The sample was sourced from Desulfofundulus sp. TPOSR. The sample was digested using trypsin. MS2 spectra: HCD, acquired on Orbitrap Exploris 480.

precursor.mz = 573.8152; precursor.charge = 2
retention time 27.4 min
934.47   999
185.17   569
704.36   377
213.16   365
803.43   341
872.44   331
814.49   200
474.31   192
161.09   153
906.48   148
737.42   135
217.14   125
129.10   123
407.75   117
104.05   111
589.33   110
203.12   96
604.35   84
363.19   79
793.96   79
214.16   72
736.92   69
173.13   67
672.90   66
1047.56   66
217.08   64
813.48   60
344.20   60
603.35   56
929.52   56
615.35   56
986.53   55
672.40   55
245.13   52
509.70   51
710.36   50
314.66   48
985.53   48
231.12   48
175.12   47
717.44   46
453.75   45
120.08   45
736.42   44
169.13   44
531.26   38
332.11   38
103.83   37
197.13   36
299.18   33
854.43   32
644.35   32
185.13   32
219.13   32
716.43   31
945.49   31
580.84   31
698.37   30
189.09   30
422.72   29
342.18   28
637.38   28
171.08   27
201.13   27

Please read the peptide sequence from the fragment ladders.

Given a precursor m/z of 573.8152 and a charge of 2+, the neutral mass equals 1145.616 Da.

y ladder as read from the C-terminus, with water plus a proton (19.018) as the base:
y1 175.12: +156.10 = R
y? 474.31: +299.19 = a gap (residues unknown)
y? 589.33: +115.02 = D
y? 704.36: +115.03 = D
y? 803.43: +99.07 = V
y? 934.47: +131.04 = M
y? 1047.56: +113.09 = L/I
Subtracting the last y ion from MH+: 99.06 = V

b series, read from the N-terminus, starting from a proton (1.007):
b2 213.16: +212.15 = a mass that would fit L/I + V
b3 344.20: +131.04 = M

Partial sequence: VLMVDD(299.19 Da)R. Mass does not tell L from I, so L stands for either.

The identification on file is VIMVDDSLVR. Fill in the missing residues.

Gap 299.19 -> SLV (299.185)
Total: 1145.611 Da calculated, 1145.616 Da from the precursor.

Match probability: 0.99
Annotation:
  104.05 imm(M)
  173.13 SL-CO internal
  175.12 y1
  185.17 a2
  201.13 SL internal
  203.12 MV-CO internal
  213.16 b2
  217.14 IM-CO internal
  231.12 MV internal
  245.13 IM internal
  344.20 b3
  474.31 y4
  589.33 y5
  704.36 y6
  803.43 y7
  934.47 y8
  1047.56 y9